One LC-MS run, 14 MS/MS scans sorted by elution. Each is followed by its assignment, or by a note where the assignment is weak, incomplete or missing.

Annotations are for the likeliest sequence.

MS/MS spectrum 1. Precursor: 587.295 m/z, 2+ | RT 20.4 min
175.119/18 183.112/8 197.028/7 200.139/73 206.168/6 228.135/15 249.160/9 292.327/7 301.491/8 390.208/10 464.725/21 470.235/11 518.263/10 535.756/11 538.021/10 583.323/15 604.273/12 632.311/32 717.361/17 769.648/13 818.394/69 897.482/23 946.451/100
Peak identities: 175.119 y1 +R, 390.208 y3 +SQ, 518.263 y4 +Q, 632.311 y5 +N, 818.394 y6 +W, 946.451 y7 +Q, 228.135 b2 +NI, 464.725 y7-H2O 2+, 200.139 a2
Best hit: NIQWNQSQR, 99%
Bonds covered: 6 of 8; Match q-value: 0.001

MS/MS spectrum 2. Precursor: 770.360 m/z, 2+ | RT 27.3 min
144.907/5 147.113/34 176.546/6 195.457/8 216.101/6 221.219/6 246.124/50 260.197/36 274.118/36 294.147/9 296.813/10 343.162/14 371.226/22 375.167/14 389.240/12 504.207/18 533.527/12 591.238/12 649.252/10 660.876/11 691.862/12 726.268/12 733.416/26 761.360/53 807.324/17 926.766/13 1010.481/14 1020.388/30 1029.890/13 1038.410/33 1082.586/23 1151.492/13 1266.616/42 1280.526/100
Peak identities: 147.113 y1 +K, 260.197 y2 +I, 389.240 y3 +E, 733.416 y7, 807.324 b7, 1038.410 b10 +GSS, 1151.492 b11 +I, 1280.526 b12 +E, 371.226 y3-H2O, 274.118 b2-H2O, 375.167 b3-H2O, 504.207 b4-H2O, 591.238 b5-H2O, 1020.388 b10-H2O, 761.360 precursor-H2O 2+
Best hit: QYTESTD[-18.0106]GSSIEIK, 50%; else QYTES[-18.0106]TDGSSIEIK, 15%; else QYTE[-18.0106]STDGSSIEIK, 10%; else QYTEST[-18.0106]DGSSIEIK, 5%

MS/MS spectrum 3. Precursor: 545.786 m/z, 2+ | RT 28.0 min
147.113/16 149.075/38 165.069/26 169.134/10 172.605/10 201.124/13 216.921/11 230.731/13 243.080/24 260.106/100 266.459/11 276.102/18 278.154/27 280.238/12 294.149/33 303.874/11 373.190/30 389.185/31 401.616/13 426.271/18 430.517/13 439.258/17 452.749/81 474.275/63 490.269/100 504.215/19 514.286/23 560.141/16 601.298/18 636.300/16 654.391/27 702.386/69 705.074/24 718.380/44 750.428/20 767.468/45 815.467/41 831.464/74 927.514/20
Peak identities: 147.113 y1 +K, 294.149 y2 +M[+15.9949], 490.269 y4 +PV, 718.380 y6 +VE, 831.464 y7 +I, 260.106 b2 +MQ, 373.190 b3 +I, 601.298 b5 +VE, 426.271 y4-CH4SO, 767.468 y7-CH4SO, 243.080 b2-NH3, 439.258 int. IVEP
Best hit: MQIVEPVM[+15.9949]K, 95%
Bonds covered: 5 of 8; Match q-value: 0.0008

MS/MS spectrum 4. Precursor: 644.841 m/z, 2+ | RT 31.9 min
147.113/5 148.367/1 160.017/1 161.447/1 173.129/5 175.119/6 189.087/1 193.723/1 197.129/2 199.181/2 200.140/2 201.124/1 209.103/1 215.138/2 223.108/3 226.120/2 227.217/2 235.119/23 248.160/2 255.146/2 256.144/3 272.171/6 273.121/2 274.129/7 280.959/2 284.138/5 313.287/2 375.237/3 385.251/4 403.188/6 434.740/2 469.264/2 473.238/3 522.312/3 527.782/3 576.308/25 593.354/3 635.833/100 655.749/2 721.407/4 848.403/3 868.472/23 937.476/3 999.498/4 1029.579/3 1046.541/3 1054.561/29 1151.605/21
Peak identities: 175.119 y1 +R, 272.171 y2 +P, 385.251 y3 +L, 522.312 y4 +H, 593.354 y5 +A, 721.407 y6 +Q, 868.472 y7 +F, 434.740 y7 2+, 1054.561 y8 +W, 527.782 y8 2+, 1151.605 y9 +P, 576.308 y9 2+, 235.119 b2 +HP, 255.146 y2-NH3, 403.188 b3-H2O, 999.498 b8-H2O, 635.833 precursor-H2O 2+, 209.103 int. AH, 256.144 int. PW-CO, 284.138 int. PW
Best hit: HPWFQAHLPR, 99%
Bonds covered: 9 of 9; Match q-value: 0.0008

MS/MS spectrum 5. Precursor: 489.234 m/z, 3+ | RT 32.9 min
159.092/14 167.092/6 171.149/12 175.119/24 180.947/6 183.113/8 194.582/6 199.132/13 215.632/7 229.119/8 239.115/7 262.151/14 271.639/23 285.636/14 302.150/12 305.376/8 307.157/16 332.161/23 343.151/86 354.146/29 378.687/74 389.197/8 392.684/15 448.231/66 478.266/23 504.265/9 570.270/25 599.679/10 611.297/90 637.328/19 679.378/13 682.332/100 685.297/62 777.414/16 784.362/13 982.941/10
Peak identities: 175.119 y1 +R, 262.151 y2 +S, 448.231 y3 +W, 611.297 y4 +Y, 682.332 y5 +A, 685.297 b6, 343.151 b6 2+, 784.362 b7 +V, 392.684 b7 2+, 332.161 b3-H2O, 570.270 b5-H2O, 285.636 b5-H2O 2+, 239.115 int. TH, 159.092 imm(W)
Best hit: YVSTHD[-18.0106]VAYWSR, 50%; else YVS[-18.0106]THDVAYWSR, 30%; else YVST[-18.0106]HDVAYWSR, 10%

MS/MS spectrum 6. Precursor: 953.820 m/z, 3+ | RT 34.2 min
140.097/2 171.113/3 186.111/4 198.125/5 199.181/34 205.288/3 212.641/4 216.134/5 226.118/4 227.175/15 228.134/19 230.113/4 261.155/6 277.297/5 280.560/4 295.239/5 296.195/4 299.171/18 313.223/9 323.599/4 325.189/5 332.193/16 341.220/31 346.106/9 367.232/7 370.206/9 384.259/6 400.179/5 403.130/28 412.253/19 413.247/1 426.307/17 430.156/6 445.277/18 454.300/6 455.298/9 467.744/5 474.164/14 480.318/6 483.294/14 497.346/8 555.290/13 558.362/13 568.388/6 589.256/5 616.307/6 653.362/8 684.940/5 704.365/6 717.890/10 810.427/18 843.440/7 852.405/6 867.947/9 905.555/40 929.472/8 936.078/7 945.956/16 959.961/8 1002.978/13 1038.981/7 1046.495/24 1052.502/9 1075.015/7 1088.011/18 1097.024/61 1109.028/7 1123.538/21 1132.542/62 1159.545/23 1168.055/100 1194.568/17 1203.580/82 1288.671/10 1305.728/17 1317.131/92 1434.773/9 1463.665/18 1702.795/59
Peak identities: 555.290 y5, 929.472 y9, 1702.795 y15, 1002.978 y18 2+ +SSK, 1046.495 y19 2+ +S, 1097.024 y20 2+ +T, 1132.542 y21 2+ +A, 1168.055 y22 2+ +A, 1203.580 y23 2+ +A, 1317.131 y26 2+ +GGL, 227.175 b2 +LL, 341.220 b4 +GG, 454.300 b5 +L, 171.113 y2-H2O, 299.171 y3-H2O, 1123.538 y21-H2O 2+, 1159.545 y22-NH3 2+, 1194.568 y23-H2O 2+, 1088.011 b22-NH3 2+, 199.181 a2, 313.223 a4, 426.307 a5, 198.125 int. SK-H2O, 216.134 int. SK, 228.134 int. QV, 230.113 int. TQ
Best hit: LLGGLAAATSSSKPEYQQQSSSLHTQVA, 90%
Bonds covered: 11 of 27; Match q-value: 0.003

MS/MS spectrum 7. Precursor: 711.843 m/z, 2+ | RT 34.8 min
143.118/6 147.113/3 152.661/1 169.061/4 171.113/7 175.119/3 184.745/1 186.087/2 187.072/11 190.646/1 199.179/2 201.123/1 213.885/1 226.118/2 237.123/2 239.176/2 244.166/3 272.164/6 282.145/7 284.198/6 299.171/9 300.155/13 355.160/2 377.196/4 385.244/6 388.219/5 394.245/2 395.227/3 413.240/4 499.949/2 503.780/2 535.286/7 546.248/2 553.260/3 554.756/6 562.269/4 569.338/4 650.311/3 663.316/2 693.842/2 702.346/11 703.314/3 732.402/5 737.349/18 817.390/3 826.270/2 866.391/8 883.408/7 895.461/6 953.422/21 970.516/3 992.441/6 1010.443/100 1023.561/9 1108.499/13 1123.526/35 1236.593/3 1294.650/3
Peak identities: 147.113 y1 +K, 244.166 y2 +P, 388.219 y4 +SG, 535.286 y5 +F, 650.311 y6 +D, 737.349 y7 +S, 866.391 y8 +E, 953.422 y9 +S, 1010.443 y10 +G, 1123.526 y11 +L, 562.269 y11 2+, 187.072 b2 +Q[+0.9840]G, 300.155 b3 +L, 413.240 b4 +L, 992.441 y10-H2O, 553.260 y11-H2O 2+, 169.061 b2-H2O, 282.145 b3-H2O, 395.227 b4-H2O, 272.164 a3, 385.244 a4, 143.118 int. GL-CO, 171.113 int. GL, 284.198 int. GLL
Best hit: Q[+0.9840]GLLGSESDFSGPK, 99%
Bonds covered: 11 of 13; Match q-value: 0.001

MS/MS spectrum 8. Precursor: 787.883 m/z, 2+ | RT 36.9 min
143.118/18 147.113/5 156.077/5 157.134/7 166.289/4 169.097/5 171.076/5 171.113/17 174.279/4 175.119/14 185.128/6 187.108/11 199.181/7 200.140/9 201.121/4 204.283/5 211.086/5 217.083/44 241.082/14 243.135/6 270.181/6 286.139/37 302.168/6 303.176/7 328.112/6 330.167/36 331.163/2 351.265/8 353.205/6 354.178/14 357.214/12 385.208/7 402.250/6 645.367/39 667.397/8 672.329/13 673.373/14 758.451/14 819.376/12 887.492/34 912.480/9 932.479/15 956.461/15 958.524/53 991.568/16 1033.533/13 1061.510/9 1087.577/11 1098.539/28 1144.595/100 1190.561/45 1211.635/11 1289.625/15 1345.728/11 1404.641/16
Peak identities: 819.376 y7, 932.479 y8 +I, 1061.510 y9 +E, 1190.561 y10 +E, 1289.625 y11 +V, 1404.641 y12 +D, 171.113 b2 +GI, 286.139 b3 +D, 385.208 b4 +V, 912.480 b8, 1098.539 b10 +GE, 1211.635 b11 +I, 217.083 y2-H2O, 143.118 a2, 357.214 a4
Best hit: GIDVEEIRGEIEES, 99%
Bonds covered: 9 of 13; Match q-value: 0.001

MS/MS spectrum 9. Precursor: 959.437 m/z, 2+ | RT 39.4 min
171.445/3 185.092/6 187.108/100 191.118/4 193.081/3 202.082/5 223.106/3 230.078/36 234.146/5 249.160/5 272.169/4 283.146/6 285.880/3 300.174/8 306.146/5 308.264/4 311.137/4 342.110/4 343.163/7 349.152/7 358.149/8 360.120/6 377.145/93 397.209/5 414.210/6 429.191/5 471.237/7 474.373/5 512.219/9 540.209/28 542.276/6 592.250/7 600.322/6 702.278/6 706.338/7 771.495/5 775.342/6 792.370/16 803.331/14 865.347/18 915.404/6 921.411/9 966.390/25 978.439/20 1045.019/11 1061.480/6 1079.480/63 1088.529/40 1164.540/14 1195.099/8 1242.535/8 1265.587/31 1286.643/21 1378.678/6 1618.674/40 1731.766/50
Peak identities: 187.108 y2 +PA, 600.322 y5 +HYI, 1164.540 y11, 1265.587 y12 +T, 1378.678 y13 +I, 230.078 b2 +ND, 377.145 b3 +F, 540.209 b4 +Y, 1618.674 b14, 1731.766 b15 +I, 360.120 b3-NH3, 202.082 a2, 349.152 a3, 283.146 int. FY-CO, 311.137 int. FY, 358.149 int. GHY, 429.191 int. YAGH, 471.237 int. GHYI
Best hit: NDFYITGESYAGHYIPA, 99%
Bonds covered: 8 of 16; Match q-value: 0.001

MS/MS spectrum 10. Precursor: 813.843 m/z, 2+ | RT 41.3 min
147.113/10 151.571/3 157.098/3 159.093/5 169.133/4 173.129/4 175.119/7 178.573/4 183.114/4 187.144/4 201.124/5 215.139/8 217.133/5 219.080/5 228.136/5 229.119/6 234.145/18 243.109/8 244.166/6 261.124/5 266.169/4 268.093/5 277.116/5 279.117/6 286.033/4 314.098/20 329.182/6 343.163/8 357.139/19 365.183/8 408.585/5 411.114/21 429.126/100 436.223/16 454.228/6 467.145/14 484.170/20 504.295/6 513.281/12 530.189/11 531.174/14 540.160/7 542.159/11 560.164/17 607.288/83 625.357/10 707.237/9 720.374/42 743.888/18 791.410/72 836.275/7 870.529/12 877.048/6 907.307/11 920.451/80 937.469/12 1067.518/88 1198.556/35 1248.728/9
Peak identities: 147.113 y1 +K, 234.145 y2 +S, 365.183 y3 +M, 436.223 y4 +A, 607.288 y6 +GN, 720.374 y7 +I, 791.410 y8 +A, 920.451 y9 +E, 1067.518 y10 +F, 1198.556 y11 +M, 314.098 b3 +SD[-18.0106]E, 429.126 b4 +D, 560.164 b5 +M, 707.237 b6 +F, 836.275 b7 +E, 907.307 b8 +A, 411.114 b4-H2O, 542.159 b5-H2O, 219.080 int. MS, 243.109 int. GNA, 277.116 int. FE, 279.117 int. MF
Best hit: SD[-18.0106]EDMFEAIGNAMSK, 45%; else S[-18.0106]DEDMFEAIGNAMSK, 20%; else SDE[-18.0106]DMFEAIGNAMSK, 15%; else SDED[-18.0106]MFEAIGNAMSK, 10%

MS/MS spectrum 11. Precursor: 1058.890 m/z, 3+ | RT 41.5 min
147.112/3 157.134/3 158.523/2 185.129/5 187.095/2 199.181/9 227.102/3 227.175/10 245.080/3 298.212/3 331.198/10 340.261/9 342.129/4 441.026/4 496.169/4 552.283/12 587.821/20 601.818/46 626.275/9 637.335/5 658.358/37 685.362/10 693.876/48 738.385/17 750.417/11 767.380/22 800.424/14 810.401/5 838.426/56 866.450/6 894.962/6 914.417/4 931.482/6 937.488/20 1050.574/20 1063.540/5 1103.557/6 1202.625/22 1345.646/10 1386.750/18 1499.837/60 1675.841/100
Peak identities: 147.112 y1 +K, 331.198 y3 +PS, 767.380 y8, 866.450 y9 +V, 937.488 y10 +A, 1050.574 y11 +L, 1675.841 y17, 838.426 y17 2+, 894.962 y18 2+ +L, 738.385 b6, 1103.557 b11, 552.283 b11 2+, 1202.625 b12 +V, 601.818 b12 2+, 658.358 b13 2+ +L, 1386.750 b14 +A, 693.876 b14 2+, 1499.837 b15 +L, 750.417 b15 2+, 685.362 b14-NH3 2+, 157.134 int. LA-CO, 185.129 int. LA, 199.181 int. LL-CO, 227.102 int. PE, 227.175 int. LL, 298.212 int. LAL, 342.129 int. PED, 626.275 int. PEDGNL
Best hit: NQIR[+14.0157]PDGPPGGVLALPEDGNLLAVGGHANPSK, 30%; else NQIRPD[+14.0157]GPPGGVLALPEDGNLLAVGGHANPSK, 5%

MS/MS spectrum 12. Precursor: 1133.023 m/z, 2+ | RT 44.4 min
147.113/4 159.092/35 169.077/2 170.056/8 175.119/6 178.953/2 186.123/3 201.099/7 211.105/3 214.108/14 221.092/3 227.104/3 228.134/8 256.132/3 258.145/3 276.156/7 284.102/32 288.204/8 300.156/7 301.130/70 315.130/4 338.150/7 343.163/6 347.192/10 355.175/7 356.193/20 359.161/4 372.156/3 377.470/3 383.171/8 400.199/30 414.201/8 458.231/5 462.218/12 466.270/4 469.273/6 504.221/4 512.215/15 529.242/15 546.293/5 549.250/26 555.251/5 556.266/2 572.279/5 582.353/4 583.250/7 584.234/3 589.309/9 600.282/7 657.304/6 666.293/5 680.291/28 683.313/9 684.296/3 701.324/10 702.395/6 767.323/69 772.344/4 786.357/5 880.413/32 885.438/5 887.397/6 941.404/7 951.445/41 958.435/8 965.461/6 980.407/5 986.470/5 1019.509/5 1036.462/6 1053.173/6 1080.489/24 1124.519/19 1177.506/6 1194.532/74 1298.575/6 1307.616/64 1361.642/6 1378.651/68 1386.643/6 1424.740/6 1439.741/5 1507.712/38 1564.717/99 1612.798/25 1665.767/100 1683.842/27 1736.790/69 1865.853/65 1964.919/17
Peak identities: 147.113 y1 +K, 276.156 y2 +E, 347.192 y3 +A, 462.218 y4 +D, 549.250 y5 +S, 680.291 y6 +M, 767.323 y7 +S, 880.413 y8 +L, 951.445 y9 +A, 1080.489 y10 +E, 1194.532 y11 +N, 1307.616 y12 +L, 1378.651 y13 +A, 1507.712 y14 +E, 1564.717 y15 +G, 1665.767 y16 +T, 1736.790 y17 +A, 1865.853 y18 +E, 1964.919 y19 +V, 301.130 b2 +WN, 400.199 b3 +V, 529.242 b4 +E, 600.282 b5 +A, 701.324 b6 +T, 887.397 b8 +GE, 958.435 b9 +A, 258.145 y2-H2O, 1177.506 y11-NH3, 1361.642 y13-NH3, 284.102 b2-NH3, 383.171 b3-NH3, 512.215 b4-NH3, 583.250 b5-NH3, 683.313 b6-H2O, 684.296 b6-NH3, 941.404 b9-NH3, 1124.519 precursor-NH3 2+, 228.134 int. LN, 300.156 int. VEA, 315.130 int. NEA, 343.163 int. NVE, 414.201 int. NVEA, 159.092 imm(W)
Best hit: WNVEATGEALNEALSMSDAEK, 99%
Bonds covered: 19 of 20; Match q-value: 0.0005

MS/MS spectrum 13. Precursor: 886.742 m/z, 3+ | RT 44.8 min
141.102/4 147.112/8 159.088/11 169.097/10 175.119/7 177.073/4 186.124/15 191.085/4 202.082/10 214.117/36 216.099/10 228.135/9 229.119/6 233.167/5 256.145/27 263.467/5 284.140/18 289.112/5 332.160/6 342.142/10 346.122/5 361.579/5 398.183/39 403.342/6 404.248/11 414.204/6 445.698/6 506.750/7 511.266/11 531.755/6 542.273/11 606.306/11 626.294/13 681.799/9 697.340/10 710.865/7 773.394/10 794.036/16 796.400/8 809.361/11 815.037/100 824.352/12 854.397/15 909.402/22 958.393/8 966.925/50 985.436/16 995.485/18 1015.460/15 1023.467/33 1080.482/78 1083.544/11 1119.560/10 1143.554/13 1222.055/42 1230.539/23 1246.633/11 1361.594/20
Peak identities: 147.112 y1 +K, 404.248 y3 +KE, 606.306 y5 +SD, 854.397 y7 +TM[+15.9949], 985.436 y8 +M, 1230.539 y11 +SSA, 1361.594 y12 +M, 824.352 y15 2+ +TNA, 909.402 y17 2+ +AV, 966.925 y18 2+ +D, 1023.467 y19 2+ +I, 1080.482 y20 2+ +N, 1222.055 y22 2+ +PW, 815.037 y22 3+, 214.117 b2 +VN, 958.393 y18-NH3 2+, 186.124 a2, 216.099 int. TN, 228.135 int. NI, 229.119 int. ID, 256.145 int. PW-CO, 284.140 int. PW, 398.183 int. NPW, 511.266 int. PWNI, 626.294 int. PWNID
Best hit: VNPWNIDAVTNAMSSAMTM[+15.9949]SDKEK selected as M+2, 95%
Bonds covered: 13 of 23; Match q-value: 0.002

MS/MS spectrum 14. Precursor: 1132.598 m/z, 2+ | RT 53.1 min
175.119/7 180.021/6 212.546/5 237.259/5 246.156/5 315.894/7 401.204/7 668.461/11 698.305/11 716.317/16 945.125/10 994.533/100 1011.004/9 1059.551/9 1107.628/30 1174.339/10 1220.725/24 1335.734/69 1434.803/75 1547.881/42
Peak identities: 175.119 y1 +R, 246.156 y2 +A, 994.533 y8, 1107.628 y9 +I, 1220.725 y10 +L, 1335.734 y11 +D, 1434.803 y12 +V, 1547.881 y13 +L, 716.317 b7, 698.305 b7-H2O, 401.204 int. DTAL
Best hit: LEADDTALVDLIPFLEYVAR selected as M+1, 90%
Bonds covered: 8 of 19; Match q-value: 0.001

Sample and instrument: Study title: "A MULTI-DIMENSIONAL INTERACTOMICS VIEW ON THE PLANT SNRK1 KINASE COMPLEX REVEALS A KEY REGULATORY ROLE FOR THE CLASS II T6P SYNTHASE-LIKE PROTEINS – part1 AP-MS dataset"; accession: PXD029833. The sample comes from Arabidopsis thaliana. The study maps the protein interaction landscape of the plant SnRK1 kinase complex in Arabidopsis. This part holds affinity purification–mass spectrometry runs of GSrhino-tagged SnRK1 subunits and interactors, expressed in cell cultures or seedlings, with some experiments using DSP cross-linking or digitonin. GSrhino tag affinity purification on IgG magnetic beads from total protein extracts (some with DSP cross-linking or digitonin, or TAP), on-bead or in-solution Trypsin/Lys-C digestion, label-free LC-MS/MS on LTQ Orbitrap Velos or Q Exactive. Protein digestion was performed with trypsin.